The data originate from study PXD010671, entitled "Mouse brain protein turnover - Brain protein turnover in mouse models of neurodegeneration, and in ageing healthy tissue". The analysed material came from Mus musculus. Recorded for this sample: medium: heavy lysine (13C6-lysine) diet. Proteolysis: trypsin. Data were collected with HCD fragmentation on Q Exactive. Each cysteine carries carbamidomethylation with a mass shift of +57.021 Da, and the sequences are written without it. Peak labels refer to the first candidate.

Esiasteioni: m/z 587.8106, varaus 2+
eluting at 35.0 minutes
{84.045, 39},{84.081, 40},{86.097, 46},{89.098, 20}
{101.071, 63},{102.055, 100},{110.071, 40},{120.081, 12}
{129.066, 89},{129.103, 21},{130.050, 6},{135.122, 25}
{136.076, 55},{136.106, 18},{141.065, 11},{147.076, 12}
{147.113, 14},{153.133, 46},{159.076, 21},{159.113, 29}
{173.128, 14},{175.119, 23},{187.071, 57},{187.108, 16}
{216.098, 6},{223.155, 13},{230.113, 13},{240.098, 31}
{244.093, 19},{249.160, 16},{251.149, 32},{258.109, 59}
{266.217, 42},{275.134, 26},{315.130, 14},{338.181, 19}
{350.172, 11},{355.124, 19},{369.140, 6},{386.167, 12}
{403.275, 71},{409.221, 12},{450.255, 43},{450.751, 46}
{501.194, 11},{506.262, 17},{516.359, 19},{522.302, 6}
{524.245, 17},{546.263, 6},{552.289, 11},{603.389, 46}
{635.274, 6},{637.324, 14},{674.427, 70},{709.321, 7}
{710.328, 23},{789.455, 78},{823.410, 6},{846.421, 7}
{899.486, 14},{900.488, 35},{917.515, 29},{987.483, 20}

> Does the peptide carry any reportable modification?
Yes. Present: a heavy SILAC label on K11.

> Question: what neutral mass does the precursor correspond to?
The calculation (m/z − 1.00728) × 2 returns 1173.607 Da.

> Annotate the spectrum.
  84.045 immonium E-H2O
  86.097 immonium L/I
  101.071 a2
  102.055 immonium E
  110.071 immonium H
  129.066 b2
  135.122 y1-H2O
  136.106 y1-NH3
  141.065 int AS-H2O
  153.133 y1
  159.076 int AS
  187.071 int GE
  216.098 int QD-CO
  223.155 int IH-CO
  230.113 a3
  240.098 b3-H2O
  244.093 int QD
  251.149 int IH
  258.109 b3
  266.217 y2
  315.130 int GEQ
  338.181 int SIH
  369.140 b4-NH3
  386.167 b4
  403.275 y3
  409.221 int ASIH
  450.255 y8-H2O^2
  450.751 y8-NH3^2
  501.194 b5
  516.359 y4
  552.289 y10^2
  603.389 y5
  674.427 y6
  789.455 y7
  900.488 y8-NH3
  917.515 y8

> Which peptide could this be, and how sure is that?
AGEQDASIHLK(+6.02) 0.99

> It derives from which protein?
Neural cell adhesion molecule 1 (Ncam1, P13595), residues 294 to 304.

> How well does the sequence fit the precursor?
Compared with the calculated m/z (587.8115), the error amounts to -1.6 ppm.

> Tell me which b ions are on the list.
b2, b3, b4 and b5.

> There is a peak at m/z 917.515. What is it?
The signal at m/z 917.515 is annotated y8: the last 8 residues (QDASIHLK), charge 1+.